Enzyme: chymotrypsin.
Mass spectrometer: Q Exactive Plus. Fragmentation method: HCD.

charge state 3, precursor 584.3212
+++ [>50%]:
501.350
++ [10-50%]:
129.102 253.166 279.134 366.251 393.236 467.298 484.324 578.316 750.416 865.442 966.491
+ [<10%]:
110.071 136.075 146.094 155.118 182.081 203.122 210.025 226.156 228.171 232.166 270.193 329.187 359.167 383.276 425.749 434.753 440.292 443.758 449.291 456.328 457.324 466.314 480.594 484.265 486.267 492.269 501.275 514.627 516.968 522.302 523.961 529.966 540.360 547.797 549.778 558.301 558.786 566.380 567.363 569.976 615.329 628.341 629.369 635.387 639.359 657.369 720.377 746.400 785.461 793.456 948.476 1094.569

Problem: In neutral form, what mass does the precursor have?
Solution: It comes to 1749.942 Da, via (m/z − 1.00728) × 3.

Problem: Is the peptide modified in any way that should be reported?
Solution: No, there is none to report.

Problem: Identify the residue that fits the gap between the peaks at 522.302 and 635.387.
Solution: The interval measures 113.085 and matches leucine or isoleucine (L/I), residue mass 113.084.

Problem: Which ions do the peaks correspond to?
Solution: 182.081 y1; 522.302 y4; 635.387 y5; 750.416 y6; 865.442 y7; 966.491 y8; 547.797 y9²⁺; 516.968 y13³⁺; 359.167 b3; 558.301 b5; 657.369 b6; 329.187 b6²⁺; 785.461 b7; 393.236 b7²⁺; 443.758 b8²⁺; 501.275 b9²⁺; 558.786 b10²⁺; 615.329 b11²⁺; 948.476 y8-H2O; 639.359 b6-H2O; 434.753 b8-H2O²⁺; 492.269 b9-H2O²⁺; 549.778 b10-H2O²⁺; 720.377 b13-NH3²⁺; 629.369 a6; 578.316 prec-H2O³⁺; 136.075 Y immonium

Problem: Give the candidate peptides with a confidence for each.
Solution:
* SDRAKVKTDDIARIY	almost certain